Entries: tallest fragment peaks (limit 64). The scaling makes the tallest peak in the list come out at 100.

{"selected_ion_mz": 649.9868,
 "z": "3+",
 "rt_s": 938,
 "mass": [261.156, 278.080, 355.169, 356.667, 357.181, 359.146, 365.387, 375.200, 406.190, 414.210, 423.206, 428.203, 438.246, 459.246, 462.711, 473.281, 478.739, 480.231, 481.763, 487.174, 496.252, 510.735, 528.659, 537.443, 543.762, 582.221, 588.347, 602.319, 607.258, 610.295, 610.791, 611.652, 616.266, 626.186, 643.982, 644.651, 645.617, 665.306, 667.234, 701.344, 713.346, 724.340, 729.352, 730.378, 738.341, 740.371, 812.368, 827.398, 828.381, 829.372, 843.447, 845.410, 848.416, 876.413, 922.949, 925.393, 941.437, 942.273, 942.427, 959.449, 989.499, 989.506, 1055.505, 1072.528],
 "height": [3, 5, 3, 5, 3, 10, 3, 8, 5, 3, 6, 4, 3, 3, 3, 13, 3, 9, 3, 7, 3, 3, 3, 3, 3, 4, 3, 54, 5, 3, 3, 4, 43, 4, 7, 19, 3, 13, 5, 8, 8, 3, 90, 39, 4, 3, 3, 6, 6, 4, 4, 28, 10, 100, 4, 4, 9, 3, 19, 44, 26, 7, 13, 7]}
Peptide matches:
1. SRDQELFINDQELNAR (0.99)
PTMs: none
Precursor mass error: -3.1 ppm
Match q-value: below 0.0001
Protein match: Tetratricopeptide repeat protein (Amuc_0965, B2UQR2)
Observed mass: 1946.939 Da
Residues whose order the peaks leave open: S1-E5, L13-R16
Peaks accounted for:
int(LF) 261.156
b6-NH3++ 356.667
y6-NH3++ 357.181
int(FIN) 375.200
y7-H2O++ 414.210
y7++ 423.206
y4 473.281
y8++ 480.231
int(NDQE) 487.174
b9-NH3++ 543.762
y5 602.319
b5 616.266
precursor-H2O+++ 643.982
b11-NH3++ 665.306
y6-NH3 713.346
b6 729.352
y6 730.378
b12++ 738.341
y7-H2O 827.398
y7-NH3 828.381
y7 845.410
b7 876.413
y8-H2O 941.437
y8-NH3 942.427
y8 959.449
b8 989.506
y9-NH3 1055.505
y9 1072.528

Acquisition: This one is from Akkermansia muciniphila ATCC BAA-835. Experimental condition: strain: ATCC BAA-835; treatment: monoculture; medium: BHI base medium; material: cell pellet; time: 24 h. Protein cleavage by trypsin. Instrument of acquisition: timsTOF Pro.